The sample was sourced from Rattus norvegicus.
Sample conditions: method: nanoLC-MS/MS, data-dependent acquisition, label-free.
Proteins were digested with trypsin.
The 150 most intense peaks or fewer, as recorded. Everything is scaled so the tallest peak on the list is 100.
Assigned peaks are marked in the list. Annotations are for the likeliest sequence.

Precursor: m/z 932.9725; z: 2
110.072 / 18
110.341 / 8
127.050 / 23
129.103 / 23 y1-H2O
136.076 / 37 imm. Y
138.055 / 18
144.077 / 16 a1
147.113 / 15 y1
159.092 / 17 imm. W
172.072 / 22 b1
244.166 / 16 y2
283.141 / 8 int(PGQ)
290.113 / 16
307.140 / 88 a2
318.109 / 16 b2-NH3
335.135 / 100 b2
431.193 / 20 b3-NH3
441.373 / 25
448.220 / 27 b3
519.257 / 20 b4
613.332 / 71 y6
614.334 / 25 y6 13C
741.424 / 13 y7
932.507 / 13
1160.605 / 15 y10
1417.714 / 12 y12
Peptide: [+57.0215]-NYLAWYQQKPGQSPK (prob. 80%)